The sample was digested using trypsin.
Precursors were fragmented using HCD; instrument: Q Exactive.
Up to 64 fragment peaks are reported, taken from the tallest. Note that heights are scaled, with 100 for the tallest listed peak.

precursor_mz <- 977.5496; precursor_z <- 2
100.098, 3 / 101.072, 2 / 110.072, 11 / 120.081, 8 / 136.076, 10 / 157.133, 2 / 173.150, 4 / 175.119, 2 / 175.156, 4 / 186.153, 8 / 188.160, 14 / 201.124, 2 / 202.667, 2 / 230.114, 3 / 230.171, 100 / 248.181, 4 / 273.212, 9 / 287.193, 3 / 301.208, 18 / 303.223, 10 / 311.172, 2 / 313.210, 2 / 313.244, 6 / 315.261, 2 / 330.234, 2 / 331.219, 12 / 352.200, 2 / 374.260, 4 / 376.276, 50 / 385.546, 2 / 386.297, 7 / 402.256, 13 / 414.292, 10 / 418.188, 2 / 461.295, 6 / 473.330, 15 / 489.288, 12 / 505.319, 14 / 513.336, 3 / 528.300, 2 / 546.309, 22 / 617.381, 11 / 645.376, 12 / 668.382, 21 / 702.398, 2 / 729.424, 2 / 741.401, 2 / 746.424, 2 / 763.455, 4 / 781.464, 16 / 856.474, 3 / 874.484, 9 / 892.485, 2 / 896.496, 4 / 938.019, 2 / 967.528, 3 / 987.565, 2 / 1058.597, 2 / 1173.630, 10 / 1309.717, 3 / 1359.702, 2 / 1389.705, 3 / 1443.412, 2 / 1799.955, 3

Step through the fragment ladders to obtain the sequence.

The 2+ precursor ion, m/z 977.5496, has neutral mass 1953.085 Da.

From the C-terminus, the y series, with water plus one proton (19.018) as its origin:
y1 376.276: +357.258 = K(+229.16)
y2 505.319: +129.043 = E
y3 668.382: +163.063 = Y
y4 781.464: +113.082 = L/I
y5 896.496: +115.032 = D
y6 967.528: +71.032 = A
y? 1309.717: +342.189 = a mass that would fit R + W
Delta (MH+ - last y): 644.37 = an open gap

Beginning at a proton (1.007), read the b ions from the N-terminus:
b1 331.219: +330.212 = T with the terminal +229.16
b2 402.256: +71.037 = A
b3 489.288: +87.032 = S
b4 546.309: +57.021 = G
b5 645.376: +99.067 = V
b6 746.424: +101.048 = T
b7 874.484: +128.060 = Q
b8 987.565: +113.081 = L/I
b9 1058.597: +71.032 = A
b10 1173.630: +115.033 = D

Assigned peptide [+229.1629]-TASGVTQLADIYEK[+229.1629], theoretical mass 1953.082 Da. Note that the steps do not separate L from I.

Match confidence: 99%
Peaks accounted for:
376.28: y(1) +K[+229.1629]
505.32: y(2) +E
668.38: y(3) +Y
781.46: y(4) +I
896.50: y(5) +D
967.53: y(6) +A
1309.72: y(9) +TQL
331.22: b(1) +[+229.1629]-T
402.26: b(2) +A
489.29: b(3) +S
546.31: b(4) +G
645.38: b(5) +V
746.42: b(6) +T
874.48: b(7) +Q
987.57: b(8) +L
1058.60: b(9) +A
1173.63: b(10) +D
763.46: y(4)-H2O
528.30: b(4)-H2O
856.47: b(7)-H2O
303.22: a(1)
374.26: a(2)
461.30: a(3)
617.38: a(5)
201.12: internal VT
230.11: internal TQ
101.07: imm. Q
136.08: imm. Y
230.17: intact tag